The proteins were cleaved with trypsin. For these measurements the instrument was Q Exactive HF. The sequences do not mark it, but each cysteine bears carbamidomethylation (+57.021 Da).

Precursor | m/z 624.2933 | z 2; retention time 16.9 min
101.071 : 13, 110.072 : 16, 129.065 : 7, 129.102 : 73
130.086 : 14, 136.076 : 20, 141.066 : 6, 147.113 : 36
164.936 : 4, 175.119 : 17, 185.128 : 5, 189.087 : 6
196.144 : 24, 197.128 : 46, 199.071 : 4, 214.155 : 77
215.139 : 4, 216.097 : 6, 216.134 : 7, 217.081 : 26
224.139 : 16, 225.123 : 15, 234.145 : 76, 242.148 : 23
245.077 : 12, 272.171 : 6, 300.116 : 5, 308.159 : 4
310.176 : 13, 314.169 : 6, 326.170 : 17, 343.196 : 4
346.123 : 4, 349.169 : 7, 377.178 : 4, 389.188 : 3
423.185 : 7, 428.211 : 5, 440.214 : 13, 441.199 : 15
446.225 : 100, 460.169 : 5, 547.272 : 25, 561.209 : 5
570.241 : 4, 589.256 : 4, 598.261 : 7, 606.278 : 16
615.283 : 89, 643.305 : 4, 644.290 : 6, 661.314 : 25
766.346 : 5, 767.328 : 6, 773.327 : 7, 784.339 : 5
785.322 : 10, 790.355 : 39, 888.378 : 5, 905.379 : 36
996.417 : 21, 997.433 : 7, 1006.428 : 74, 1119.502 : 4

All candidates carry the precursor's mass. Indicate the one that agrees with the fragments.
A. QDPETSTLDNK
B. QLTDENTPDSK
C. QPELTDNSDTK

B, peptide QLTDENTPDSK.

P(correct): 99%
Assignments: 101.071: a1; 129.102: y1-H2O; 130.086: y1-NH3; 147.113: y1; 189.087: int(TD-CO); 197.128: int(LT-H2O); 199.071: int(TD-H2O); 214.155: a2; 215.139: int(LT); 216.097: int(NT); 216.134: y2-H2O; 217.081: int(TD); 224.139: b2-H2O; 225.123: b2-NH3; 234.145: y2; 242.148: b2; 245.077: int(DE); 300.116: int(PDS); 326.170: b3-NH3; 343.196: b3; 346.123: int(TDE); 349.169: y3; 428.211: y4-H2O; 440.214: b4-H2O; 441.199: b4-NH3; 446.225: y4; 460.169: int(TDEN); 547.272: y5; 570.241: b5-NH3; 615.283: parent-H2O²⁺; 643.305: y6-H2O; 644.290: y6-NH3; 661.314: y6; 773.327: y7-NH3; 784.339: b7-H2O; 785.322: b7-NH3; 790.355: y7; 905.379: y8; 996.417: b9-H2O; 1006.428: y9; 1119.502: y10